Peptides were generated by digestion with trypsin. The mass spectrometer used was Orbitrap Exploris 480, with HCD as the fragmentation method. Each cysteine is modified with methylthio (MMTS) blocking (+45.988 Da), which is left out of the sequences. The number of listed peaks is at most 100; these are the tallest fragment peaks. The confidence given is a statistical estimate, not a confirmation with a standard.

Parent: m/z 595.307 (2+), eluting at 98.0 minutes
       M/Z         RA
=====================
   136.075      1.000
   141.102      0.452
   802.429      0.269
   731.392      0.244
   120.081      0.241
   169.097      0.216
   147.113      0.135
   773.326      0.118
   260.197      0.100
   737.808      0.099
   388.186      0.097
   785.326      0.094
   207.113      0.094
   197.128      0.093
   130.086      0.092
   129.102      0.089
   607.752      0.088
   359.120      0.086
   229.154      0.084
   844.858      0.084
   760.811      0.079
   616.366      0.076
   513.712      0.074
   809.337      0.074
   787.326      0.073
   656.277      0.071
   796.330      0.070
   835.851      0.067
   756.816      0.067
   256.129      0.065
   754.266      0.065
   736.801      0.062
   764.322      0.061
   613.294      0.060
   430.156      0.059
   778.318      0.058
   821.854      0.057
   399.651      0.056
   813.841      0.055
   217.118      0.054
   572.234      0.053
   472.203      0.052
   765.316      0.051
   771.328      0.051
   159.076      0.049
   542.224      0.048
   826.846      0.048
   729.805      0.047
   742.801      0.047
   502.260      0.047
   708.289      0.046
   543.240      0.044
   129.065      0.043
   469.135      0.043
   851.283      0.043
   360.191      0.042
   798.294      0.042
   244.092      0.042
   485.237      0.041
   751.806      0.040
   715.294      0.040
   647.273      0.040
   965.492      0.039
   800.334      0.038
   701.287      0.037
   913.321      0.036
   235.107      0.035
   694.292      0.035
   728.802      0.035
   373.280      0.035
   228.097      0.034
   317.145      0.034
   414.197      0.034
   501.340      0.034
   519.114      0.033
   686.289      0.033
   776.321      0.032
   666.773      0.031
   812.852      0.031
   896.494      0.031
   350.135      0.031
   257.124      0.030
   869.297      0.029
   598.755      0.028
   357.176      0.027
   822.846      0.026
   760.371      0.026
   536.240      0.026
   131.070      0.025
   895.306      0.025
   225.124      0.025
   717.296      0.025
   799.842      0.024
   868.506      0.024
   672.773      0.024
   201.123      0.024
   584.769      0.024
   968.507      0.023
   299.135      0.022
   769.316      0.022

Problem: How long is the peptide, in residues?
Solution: 10 amino acid residues.

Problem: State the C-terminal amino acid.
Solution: That is lysine (K).

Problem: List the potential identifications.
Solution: (pyro)-QLYADDQILK (very high)

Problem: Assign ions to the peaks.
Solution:
147.113,y1
260.197,y2
373.280,y3
501.340,y4
616.366,y5
731.392,y6
802.429,y7
965.492,y8
225.124,b2
388.186,b3
129.102,y1-H2O
130.086,y1-NH3
207.113,b2-H2O
197.128,a2
360.191,a3
350.135,internal YAD
357.176,internal DQI
359.120,internal DDQ
430.156,internal ADDQ
472.203,internal DDQI
136.075,imm. Y

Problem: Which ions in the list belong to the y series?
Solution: y1, y2, y3, y4, y5, y6, y7 and y8.

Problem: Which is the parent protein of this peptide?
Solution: Eukaryotic translation initiation factor 3 subunit E (AXG93_3960s1480, A0A176VI58), residues 30 to 39.

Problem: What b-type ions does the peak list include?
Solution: b2 and b3.